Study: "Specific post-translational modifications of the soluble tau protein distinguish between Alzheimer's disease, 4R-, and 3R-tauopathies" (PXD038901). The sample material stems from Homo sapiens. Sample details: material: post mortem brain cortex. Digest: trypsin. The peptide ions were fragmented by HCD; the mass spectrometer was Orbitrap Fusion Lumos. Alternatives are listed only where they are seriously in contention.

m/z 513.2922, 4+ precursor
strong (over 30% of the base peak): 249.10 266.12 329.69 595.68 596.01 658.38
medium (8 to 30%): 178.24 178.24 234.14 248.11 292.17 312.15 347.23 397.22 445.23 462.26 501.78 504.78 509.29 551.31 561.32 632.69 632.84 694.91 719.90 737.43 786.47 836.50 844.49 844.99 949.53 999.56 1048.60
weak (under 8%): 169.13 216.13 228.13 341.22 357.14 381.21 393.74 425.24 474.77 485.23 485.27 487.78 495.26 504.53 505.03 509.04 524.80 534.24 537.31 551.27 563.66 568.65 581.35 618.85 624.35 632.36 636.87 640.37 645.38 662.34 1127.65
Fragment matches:
266.12 → b2
658.38 → y6
596.01 → y17^3 iso1
595.68 → y17^3
329.69 → y6^2
249.10 → b2-17
347.23 → y3
949.53 → y8
292.17 → internal YK
462.26 → y4
312.15 → internal PVD
234.14 → y2
844.99 → y16^2 iso1
501.78 → b10^2
786.47 → y7
561.32 → y5
551.31 → b11^2
1048.60 → y9
445.23 → b9^2
248.11 → b2-18
844.49 → y16^2
632.84 → b12^2
694.91 → y12^2
397.22 → internal PGGGK
509.29 → p-17^4 iso1
534.24 → b6
568.65 → b16^3
581.35 → y10^2
425.24 → internal PVDL
524.80 → y9^2
228.13 → internal VQ
662.34 → b7
636.87 → y11-17^2
341.22 → internal VQI
640.37 → y6-18
393.74 → y7^2
509.04 → p-17^4
381.21 → b8^2
645.38 → y11^2
216.13 → y2-18
Peptide call: HQPGGGKVQIVYKPVDLSK
Confidence: very strong, 99%
Theoretical neutral mass: 2049.1371 Da; Error: +1.3 ppm; Matched intensity: 80%; Bond coverage: 14 of 18; Observed mass: 2049.140 Da; Stretches of unproven order: H1-Q2, S18-K19